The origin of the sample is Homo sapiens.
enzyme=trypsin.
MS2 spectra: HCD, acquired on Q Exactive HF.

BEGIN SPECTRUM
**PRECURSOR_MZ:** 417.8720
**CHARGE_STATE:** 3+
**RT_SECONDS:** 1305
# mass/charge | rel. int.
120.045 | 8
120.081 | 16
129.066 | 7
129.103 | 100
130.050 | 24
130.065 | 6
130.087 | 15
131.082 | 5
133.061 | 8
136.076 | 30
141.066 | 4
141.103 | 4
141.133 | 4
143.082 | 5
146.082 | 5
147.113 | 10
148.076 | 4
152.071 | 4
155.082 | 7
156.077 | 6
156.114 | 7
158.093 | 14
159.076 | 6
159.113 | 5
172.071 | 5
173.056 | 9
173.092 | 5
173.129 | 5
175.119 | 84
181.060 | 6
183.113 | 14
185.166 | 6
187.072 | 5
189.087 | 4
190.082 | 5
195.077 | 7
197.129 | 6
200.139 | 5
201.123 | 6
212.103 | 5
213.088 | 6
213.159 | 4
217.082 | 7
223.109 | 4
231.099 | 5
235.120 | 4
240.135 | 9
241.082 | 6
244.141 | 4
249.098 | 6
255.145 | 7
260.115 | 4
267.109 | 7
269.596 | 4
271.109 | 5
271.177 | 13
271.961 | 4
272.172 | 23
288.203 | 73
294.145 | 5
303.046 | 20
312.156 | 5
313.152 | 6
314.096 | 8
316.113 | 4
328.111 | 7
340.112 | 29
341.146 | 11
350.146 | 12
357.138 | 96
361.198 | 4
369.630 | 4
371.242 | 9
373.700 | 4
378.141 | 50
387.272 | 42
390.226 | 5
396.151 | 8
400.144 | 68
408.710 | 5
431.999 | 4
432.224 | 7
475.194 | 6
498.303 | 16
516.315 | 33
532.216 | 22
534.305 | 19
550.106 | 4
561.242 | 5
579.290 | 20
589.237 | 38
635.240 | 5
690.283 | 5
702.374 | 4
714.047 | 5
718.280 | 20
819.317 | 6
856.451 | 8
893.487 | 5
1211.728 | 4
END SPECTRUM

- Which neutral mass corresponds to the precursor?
  1250.594 Da, from (m/z − 1.00728) × 3.

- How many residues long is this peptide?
  11 amino acid residues.

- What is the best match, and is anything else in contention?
  1. EEHPGGEEVLR, 0.99

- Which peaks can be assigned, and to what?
  y1-NH3+ at 158.093 | y1+ at 175.119 | internal PGG at 212.103 | a2+ at 231.099 | b2-H2O+ at 241.082 | y2-NH3+ at 271.177 | y2+ at 288.203 | internal GEE at 316.113 | internal PGGE at 341.146 | b3-H2O+ at 378.141 | y3+ at 387.272 | b3+ at 396.151 | b4-H2O+ at 475.194 | y4-H2O+ at 498.303 | y4+ at 516.315 | b5-H2O+ at 532.216 | b6-H2O+ at 589.237 | y6+ at 702.374 | b7-H2O+ at 718.280 | y8+ at 856.451

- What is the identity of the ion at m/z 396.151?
  m/z 396.151 = b3+; the first 3 residues (EEH), charge 1+.

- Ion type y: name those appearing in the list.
  y1, y2, y3, y4, y6 and y8.